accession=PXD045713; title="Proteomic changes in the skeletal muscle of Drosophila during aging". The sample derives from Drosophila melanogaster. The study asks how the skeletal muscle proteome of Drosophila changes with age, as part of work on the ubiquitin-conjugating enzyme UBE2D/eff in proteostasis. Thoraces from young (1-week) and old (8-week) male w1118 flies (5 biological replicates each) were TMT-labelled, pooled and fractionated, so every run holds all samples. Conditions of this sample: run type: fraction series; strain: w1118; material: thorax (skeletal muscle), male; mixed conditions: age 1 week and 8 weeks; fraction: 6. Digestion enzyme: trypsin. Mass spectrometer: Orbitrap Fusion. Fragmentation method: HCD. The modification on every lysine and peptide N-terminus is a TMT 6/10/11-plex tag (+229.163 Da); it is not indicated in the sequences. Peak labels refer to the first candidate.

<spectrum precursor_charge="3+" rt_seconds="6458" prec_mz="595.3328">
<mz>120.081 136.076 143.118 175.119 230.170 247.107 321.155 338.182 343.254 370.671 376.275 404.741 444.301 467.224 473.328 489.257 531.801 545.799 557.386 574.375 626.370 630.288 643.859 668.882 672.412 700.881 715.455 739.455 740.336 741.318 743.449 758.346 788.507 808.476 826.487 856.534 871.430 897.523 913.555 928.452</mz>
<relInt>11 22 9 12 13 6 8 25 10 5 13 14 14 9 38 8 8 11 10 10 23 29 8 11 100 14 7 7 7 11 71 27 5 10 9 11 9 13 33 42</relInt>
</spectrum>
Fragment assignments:
175.119,y1
338.182,y2
467.224,y3
630.288,y4
758.346,y5
871.430,y6
928.452,y7
343.254,b1
444.301,b2
557.386,b3
672.412,b4
743.449,b5
856.534,b6
913.555,b7
321.155,y2-NH3
740.336,y5-H2O
741.318,y5-NH3
370.671,y5-H2O^2
715.455,a5
136.076,imm Y
230.170,intact tag
Top candidate: LTLDALGLQYEYR, 99%
PTMs: only the fixed ones
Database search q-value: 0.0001
Neutral mass: 1782.977 Da